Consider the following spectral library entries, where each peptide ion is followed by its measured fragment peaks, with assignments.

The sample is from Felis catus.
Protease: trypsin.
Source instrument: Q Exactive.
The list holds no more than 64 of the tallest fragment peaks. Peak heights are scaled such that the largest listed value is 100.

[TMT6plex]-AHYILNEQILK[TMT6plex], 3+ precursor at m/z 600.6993
101.071 10 imm(Q)
102.055 13 imm(E)
110.072 21 imm(H)
112.087 12
120.081 11
133.043 8
136.076 100 imm(Y)
175.119 14
175.156 6
184.097 4
188.159 7
199.072 5
201.123 7
205.640 5
211.108 4
219.637 10 b2^2
226.082 7 internal NE-H2O
228.135 7 internal LN
229.168 4
230.171 75 tag ion
240.098 5
244.093 9 internal NE
248.181 12
273.213 4 a1
287.168 8
301.169 29 b3^2
301.207 13 b1
313.244 4
343.714 31
345.197 8
357.175 4 internal LNE
357.711 18 b4^2
372.152 4 internal NEQ
376.276 72 y1
386.259 10
393.234 10
410.270 7 a2
414.254 7 b5^2
437.263 5
438.267 72 b2
444.264 11
456.810 9
461.295 7
471.276 9 b6^2
472.297 5
473.329 7
489.360 67 y2
506.320 9
535.795 11 b7^2
540.854 4
549.859 6
564.355 9
568.823 8
572.325 36
602.441 25 y3
685.407 17
713.471 5 y4-NH3
714.413 25 b4
721.395 4
730.503 8 y4
821.960 4
827.494 8 b5
941.538 5 b6
973.580 4 y6
Posterior probability: 0.99

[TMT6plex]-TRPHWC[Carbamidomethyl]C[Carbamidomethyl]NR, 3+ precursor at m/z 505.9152
110.072 100 imm(H)
112.087 24 imm(R-NH3)
115.087 8
116.017 9
133.043 62 imm(C(cam))
133.061 9
136.077 8
141.066 11
149.045 23
151.044 7
158.092 9 y1-NH3
159.078 7
159.092 47 imm(W)
167.056 37
175.119 69 y1
178.065 27
207.124 8 internal PH-CO
230.171 67 tag ion
235.120 12 internal PH
248.182 32
272.136 7 y2-NH3
299.062 25
301.060 36
330.191 7
338.710 33
346.975 8
347.225 7
376.278 72
400.987 11
417.037 7
418.996 26
440.257 8
445.298 9
454.259 7 b5^2
470.293 11 b2-NH3
473.789 7
487.309 33
491.239 8
500.240 65 prec-NH3^3
534.276 8 b6^2
567.348 23 b3-NH3
609.225 32 y4
665.346 37
671.305 12 b8^2
671.796 11
679.806 30
680.307 38
704.414 9 b4-NH3
795.306 43 y5
1029.404 13 y7
Posterior probability: 0.98

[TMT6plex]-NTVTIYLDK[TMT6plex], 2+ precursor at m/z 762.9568
101.071 18
110.072 27
120.081 85
136.076 13 imm(Y)
141.102 18
169.097 10
173.149 7
175.119 28
175.156 9
177.102 11
183.113 7
188.159 8
199.108 8
215.103 7
230.170 100 tag ion
248.181 28
276.136 7
284.125 7
286.152 7
316.220 9 a1
344.213 21 b1
376.276 71 y1
417.265 11 a2
445.261 30 b2
459.787 16
491.303 14 y2
496.298 10
510.311 35
513.315 15
516.337 7 a3
541.784 10
544.329 24 b3
552.854 12
566.854 24
595.374 6
604.387 11 y3
608.372 8
614.367 7
617.377 27
627.364 7 b4-H2O
636.884 13
645.380 34 b4
645.888 76
692.381 7
705.426 19
719.423 30
727.936 9
740.454 7 b5-H2O
754.448 10 prec-NH3^2
758.462 14 b5
767.452 16 y4
769.955 6
783.451 28
799.442 36
880.540 7 y5
890.498 18
914.467 21
921.521 12 b6
981.582 15 y6
985.506 11
1080.654 7 y7
1082.560 42
1149.639 14 b8
1367.772 15
Posterior probability: 0.99